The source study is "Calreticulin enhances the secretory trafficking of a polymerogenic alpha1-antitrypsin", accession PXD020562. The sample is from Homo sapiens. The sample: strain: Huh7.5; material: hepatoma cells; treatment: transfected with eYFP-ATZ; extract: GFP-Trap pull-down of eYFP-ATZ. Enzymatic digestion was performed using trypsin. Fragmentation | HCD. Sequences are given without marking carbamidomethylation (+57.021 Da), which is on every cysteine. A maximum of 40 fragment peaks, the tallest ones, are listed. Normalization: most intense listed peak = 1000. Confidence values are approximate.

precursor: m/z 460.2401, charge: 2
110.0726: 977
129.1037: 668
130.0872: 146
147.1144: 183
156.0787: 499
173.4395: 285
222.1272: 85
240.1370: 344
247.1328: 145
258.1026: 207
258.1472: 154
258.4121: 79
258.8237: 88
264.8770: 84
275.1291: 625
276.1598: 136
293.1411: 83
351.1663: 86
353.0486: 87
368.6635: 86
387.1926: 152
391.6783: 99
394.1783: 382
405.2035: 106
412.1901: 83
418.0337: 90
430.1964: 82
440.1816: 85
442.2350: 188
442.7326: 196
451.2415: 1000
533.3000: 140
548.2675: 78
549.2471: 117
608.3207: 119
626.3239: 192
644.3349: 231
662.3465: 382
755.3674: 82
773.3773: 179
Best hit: EKEKEEK
Confidence: fair, 80%
Other contenders: something else [speculative, 20%]
Neutral mass: 918.466 Da
Annotated peaks: 129.1037 is y1-H2O+, 130.0872 is y1-NH3+, 147.1144 is y1+, 240.1370 is b2-H2O+, 258.1472 is b2+, 276.1598 is y2+, 387.1926 is b3+, 405.2035 is y3+, 451.2415 is prec-H2O++, 533.3000 is y4+, 626.3239 is b5-H2O+, 644.3349 is b5+, 662.3465 is y5+, 755.3674 is b6-H2O+, 773.3773 is b6+